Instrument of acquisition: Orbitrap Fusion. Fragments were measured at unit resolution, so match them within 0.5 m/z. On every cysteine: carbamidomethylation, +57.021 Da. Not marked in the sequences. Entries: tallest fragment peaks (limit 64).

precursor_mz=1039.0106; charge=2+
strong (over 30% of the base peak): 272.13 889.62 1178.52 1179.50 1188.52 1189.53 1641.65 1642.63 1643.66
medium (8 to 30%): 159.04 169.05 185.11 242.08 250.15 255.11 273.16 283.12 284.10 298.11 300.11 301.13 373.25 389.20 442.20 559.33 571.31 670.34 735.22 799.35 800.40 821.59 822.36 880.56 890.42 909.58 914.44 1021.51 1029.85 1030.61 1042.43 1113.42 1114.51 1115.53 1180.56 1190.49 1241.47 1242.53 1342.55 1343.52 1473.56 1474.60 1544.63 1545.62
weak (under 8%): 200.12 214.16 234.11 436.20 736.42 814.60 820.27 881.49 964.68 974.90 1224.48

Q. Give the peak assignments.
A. 185.11: y1+, 442.20: y3+, 571.31: y4+, 670.34: y5+, 799.35: y6+, 914.44: y7+, 1042.43: y8+, 1113.42: y9+, 1241.47: y10+, 1342.55: y11+, 1473.56: y12+, 1544.63: y13+, 1641.65: y14+, 821.59: y14++, 889.62: y15++, 300.11: b2+, 436.20: b3+, 735.22: b6+, 1224.48: y10-NH3+, 880.56: y15-H2O++, 283.12: b2-NH3+, 272.13: a2+, 1029.85: p-H2O++, 800.40: y6+ isotope, 1114.51: y9+ isotope, 1242.53: y10+ isotope, 1343.52: y11+ isotope, 1545.62: y13+ isotope, 1642.63: y14+ isotope

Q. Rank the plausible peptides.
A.
#1 WLK[Label:13C(6)15N(2)]PAMTQAQDEVEQER[Label:13C(6)15N(4)] (prob. 99%)

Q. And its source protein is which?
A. F-BAR and double SH3 domains protein 1 (FCHSD1, Q86WN1), residues 406 to 422.

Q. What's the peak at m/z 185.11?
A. m/z 185.11: y1+, the last residue (R), charge 1+.

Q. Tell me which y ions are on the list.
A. y1, y3, y4, y5, y6, y7, y8, y9, y10, y11, y12, y13, y14 and y15.

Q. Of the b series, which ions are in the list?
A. b2, b3 and b6.